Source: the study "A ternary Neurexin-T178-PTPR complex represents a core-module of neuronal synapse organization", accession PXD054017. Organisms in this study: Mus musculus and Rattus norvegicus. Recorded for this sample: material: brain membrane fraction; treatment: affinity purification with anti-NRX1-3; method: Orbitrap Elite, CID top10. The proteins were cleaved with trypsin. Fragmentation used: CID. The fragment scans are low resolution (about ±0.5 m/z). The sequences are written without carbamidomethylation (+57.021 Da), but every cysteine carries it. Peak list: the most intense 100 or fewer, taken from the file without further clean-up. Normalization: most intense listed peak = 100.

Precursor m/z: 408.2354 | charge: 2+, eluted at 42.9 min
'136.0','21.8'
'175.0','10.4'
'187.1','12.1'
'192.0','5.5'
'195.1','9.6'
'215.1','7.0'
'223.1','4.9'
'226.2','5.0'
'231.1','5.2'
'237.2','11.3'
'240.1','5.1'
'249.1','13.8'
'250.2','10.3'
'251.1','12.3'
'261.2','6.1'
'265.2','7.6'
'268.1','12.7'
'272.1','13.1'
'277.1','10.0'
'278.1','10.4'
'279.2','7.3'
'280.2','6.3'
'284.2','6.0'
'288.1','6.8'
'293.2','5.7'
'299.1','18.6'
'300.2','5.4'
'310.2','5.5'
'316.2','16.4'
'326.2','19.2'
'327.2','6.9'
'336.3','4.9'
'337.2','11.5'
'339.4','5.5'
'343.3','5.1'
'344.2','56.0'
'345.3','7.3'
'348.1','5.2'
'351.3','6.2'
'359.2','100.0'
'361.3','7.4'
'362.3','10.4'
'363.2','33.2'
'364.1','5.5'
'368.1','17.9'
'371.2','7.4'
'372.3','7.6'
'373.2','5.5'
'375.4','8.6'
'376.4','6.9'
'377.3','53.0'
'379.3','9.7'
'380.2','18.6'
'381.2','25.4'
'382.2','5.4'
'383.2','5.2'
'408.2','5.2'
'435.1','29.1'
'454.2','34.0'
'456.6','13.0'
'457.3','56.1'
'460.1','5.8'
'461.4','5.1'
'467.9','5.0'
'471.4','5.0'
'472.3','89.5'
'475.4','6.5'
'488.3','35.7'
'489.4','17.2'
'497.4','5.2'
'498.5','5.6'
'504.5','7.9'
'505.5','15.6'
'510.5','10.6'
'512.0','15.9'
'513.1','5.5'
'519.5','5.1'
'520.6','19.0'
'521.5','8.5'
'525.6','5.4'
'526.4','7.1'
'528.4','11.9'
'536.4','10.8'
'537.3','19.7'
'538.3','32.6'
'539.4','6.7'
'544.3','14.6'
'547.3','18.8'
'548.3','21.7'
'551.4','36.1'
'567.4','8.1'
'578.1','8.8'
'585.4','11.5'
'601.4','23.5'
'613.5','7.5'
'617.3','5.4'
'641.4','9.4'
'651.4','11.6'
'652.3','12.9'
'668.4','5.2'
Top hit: [Formyl]-TTLLSPR [0.75]; or T[Formyl]TLLSPR [0.10]; or TT[Formyl]LLSPR [0.05]
Neutral mass: 814.456 Da
Fragment annotation, assuming the first:
359.2: y3
472.3: y4
457.3: b4
344.2: b3
326.2: b3-H2O
316.2: a3
544.3: b5
272.1: y2
585.4: y5
175.0: y1
641.4: b6
526.4: b5-H2O
668.4: y6-H2O
231.1: b2